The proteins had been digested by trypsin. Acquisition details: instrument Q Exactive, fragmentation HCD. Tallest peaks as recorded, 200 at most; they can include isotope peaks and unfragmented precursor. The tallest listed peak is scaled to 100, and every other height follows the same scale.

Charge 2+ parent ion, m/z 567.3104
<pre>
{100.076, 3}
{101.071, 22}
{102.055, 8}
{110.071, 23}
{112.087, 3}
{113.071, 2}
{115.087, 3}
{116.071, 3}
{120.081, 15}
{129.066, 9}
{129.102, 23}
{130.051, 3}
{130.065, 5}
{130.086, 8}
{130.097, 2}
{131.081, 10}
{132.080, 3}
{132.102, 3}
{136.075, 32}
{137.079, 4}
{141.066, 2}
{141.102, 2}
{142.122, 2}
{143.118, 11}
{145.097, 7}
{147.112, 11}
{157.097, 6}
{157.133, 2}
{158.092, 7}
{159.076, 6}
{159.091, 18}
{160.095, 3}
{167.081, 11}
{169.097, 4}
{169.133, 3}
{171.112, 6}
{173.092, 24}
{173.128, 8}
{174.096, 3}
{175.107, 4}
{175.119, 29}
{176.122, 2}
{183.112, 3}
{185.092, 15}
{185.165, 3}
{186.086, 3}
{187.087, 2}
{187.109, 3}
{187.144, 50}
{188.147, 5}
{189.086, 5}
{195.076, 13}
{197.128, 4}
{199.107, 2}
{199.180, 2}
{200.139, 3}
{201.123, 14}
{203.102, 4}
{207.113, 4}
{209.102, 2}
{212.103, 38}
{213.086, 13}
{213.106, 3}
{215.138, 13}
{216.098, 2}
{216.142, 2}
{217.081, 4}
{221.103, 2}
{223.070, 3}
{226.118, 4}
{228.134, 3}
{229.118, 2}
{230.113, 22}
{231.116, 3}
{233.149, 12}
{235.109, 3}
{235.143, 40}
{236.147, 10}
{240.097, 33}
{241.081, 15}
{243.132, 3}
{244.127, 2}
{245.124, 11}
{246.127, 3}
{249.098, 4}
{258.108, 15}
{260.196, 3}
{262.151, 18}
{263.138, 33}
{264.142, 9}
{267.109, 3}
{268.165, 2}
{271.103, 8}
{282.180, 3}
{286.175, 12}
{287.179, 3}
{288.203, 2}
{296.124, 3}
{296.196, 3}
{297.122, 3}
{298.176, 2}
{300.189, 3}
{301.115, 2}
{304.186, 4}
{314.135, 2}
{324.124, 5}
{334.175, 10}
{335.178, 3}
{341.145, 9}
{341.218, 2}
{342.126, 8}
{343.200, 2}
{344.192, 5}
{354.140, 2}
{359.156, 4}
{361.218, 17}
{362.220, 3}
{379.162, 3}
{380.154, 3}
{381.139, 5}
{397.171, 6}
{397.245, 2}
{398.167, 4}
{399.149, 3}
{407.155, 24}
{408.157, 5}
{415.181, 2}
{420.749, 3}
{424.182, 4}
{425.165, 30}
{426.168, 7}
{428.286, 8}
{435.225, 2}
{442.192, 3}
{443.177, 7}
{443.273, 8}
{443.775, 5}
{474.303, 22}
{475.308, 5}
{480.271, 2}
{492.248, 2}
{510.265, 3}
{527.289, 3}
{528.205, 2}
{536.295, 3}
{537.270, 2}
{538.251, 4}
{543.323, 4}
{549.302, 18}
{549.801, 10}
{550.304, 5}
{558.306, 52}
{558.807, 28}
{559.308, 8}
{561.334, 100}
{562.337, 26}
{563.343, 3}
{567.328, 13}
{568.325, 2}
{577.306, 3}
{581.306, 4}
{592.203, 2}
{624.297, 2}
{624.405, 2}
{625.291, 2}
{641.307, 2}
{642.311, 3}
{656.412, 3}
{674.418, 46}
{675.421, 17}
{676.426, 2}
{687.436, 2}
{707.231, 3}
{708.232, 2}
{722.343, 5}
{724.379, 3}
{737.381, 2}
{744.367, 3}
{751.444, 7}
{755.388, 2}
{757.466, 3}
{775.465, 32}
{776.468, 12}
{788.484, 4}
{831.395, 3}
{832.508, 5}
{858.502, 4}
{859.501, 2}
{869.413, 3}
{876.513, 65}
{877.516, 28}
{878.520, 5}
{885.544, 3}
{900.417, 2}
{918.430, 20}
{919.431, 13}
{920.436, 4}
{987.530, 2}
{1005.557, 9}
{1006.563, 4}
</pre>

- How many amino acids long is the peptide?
  10 residues in total.

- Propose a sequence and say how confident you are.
  * QETTLSLVSR, 99%

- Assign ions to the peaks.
  a1 101.071, imm E 102.055, imm R-NH3 112.087, y1-NH3 158.092, internal VS-H2O 169.097, internal LS-CO 173.128, internal TT-CO 175.107, y1 175.119, y1+i 176.122, internal LS-H2O 183.112, internal TT-H2O 185.092, internal VS 187.109, internal TL-CO 187.144, internal TL-CO+i 188.147, internal TL-H2O 197.128, internal LS 201.123, internal TT 203.102, internal TL 215.138, internal TL+i 216.142, a2 230.113, a2+i 231.116, b2-H2O 240.097, b2-NH3 241.081, y2-NH3 245.124, y2-NH3+i 246.127, b2 258.108, y2 262.151, internal SLV-H2O 282.180, internal SLV 300.189, b3-H2O 341.145, b3-NH3 342.126, y3-NH3 344.192, b3 359.156, y3 361.218, y3+i 362.220, b4-H2O 442.192, b4-NH3 443.177, y4 474.303, y4+i 475.308, y5-H2O 543.323, precursor-H2O(2+) 558.306, precursor-H2O(2+)+i 558.807, precursor-H2O(2+)+2i 559.308, y5 561.334, y5+i 562.337, y5+2i 563.343, b6-H2O 642.311, y6-H2O 656.412, y6 674.418, y6+i 675.421, y6+2i 676.426, b7-H2O 755.388, y7 775.465, y7+i 776.468, y8-H2O 858.502, y8-H2O+i 859.501, y8 876.513, y8+i 877.516, y8+2i 878.520, y9 1005.557, y9+i 1006.563

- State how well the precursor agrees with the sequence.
  The calculated m/z equals 567.3117; accordingly, the error equals -2.3 ppm.

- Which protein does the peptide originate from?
  Ergic53, isoform A (ergic53, Q9V3A8), residues 347 to 356.

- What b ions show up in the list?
  b2 and b3.